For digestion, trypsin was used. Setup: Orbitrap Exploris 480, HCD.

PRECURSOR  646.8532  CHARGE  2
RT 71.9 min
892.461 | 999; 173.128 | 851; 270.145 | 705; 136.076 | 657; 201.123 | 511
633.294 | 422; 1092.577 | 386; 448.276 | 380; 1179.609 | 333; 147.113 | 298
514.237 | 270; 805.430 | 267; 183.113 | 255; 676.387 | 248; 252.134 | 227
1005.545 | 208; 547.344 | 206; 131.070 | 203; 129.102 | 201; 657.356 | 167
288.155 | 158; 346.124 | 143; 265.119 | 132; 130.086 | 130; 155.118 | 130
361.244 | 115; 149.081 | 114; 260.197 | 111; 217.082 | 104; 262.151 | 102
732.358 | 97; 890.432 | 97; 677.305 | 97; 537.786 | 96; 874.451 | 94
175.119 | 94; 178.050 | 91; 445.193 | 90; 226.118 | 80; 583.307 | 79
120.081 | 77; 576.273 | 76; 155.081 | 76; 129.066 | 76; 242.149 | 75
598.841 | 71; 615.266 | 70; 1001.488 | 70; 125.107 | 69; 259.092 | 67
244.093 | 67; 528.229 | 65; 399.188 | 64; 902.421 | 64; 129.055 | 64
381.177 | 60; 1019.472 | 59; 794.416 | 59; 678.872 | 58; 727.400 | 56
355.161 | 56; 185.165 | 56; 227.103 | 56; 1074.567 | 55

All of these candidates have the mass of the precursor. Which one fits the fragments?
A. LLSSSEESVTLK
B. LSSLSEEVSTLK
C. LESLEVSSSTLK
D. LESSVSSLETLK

It is B, LSSLSEEVSTLK.

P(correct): 90%
Fragment assignments: 129.102 is y1-H2O | 130.086 is y1-NH3 | 147.113 is y1 | 173.128 is a2 | 183.113 is b2-H2O | 201.123 is b2 | 217.082 is int. SE | 259.092 is int. EE | 260.197 is y2 | 270.145 is b3-H2O | 288.155 is b3 | 346.124 is int. SEE | 361.244 is y3 | 445.193 is int. SEEV | 448.276 is y4 | 537.786 is y10-H2O++ | 547.344 is y5 | 676.387 is y6 | 805.430 is y7 | 874.451 is y8-H2O | 892.461 is y8 | 1005.545 is y9 | 1074.567 is y10-H2O | 1092.577 is y10 | 1179.609 is y11